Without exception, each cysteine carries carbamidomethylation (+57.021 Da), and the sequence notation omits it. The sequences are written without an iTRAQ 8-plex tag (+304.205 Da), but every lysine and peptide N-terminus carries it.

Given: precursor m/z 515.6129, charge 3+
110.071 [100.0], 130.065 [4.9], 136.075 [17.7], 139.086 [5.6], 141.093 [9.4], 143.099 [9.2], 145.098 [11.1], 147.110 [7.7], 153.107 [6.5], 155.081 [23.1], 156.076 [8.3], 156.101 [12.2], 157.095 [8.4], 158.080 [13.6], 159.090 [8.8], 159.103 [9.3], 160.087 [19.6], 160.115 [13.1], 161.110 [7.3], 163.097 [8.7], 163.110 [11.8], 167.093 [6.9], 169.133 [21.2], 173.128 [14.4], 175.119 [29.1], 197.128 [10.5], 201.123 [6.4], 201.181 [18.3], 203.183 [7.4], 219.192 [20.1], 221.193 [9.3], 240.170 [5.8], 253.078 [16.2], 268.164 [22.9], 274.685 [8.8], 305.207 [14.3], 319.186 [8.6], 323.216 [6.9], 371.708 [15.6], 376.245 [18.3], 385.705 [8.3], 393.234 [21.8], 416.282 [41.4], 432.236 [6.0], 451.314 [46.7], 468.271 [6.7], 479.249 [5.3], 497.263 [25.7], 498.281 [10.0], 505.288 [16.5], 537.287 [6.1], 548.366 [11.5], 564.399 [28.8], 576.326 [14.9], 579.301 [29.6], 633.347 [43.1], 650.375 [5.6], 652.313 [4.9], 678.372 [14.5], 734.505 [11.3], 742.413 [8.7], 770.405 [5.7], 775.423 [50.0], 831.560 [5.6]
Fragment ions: {"y1 +R": 175.119, "y3 +AW": 432.236, "y4 +F": 579.301, "y5 +V": 678.372, "y6 +P": 775.423, "b1 +A": 376.245, "b2 +E": 505.288, "b3 +A": 576.326, "b4 +G": 633.347, "b5 +H": 770.405, "b5++": 385.705, "a5": 742.413, "immonium H": 110.071, "immonium W": 159.090}
Shortlist:
1. AEAGHPVFAWR | very high, 99%
Modified residues: only the fixed ones
Elemental formula: C65[13C]7H105N20[15N]O17
Calculated monoisotopic mass: 1543.8203 Da
Taxon: Penaeus vannamei
Specificity: one end was not made by the enzyme
Stretches of unproven order: A9-W10

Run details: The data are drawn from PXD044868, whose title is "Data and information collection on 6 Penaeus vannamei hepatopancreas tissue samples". The sample comes from Penaeus vannamei. The sample: material: hepatopancreas; treatment: white spot syndrome virus infection; time: 12 h post infection. The peptides result from digestion with trypsin. Source instrument: Q Exactive HF.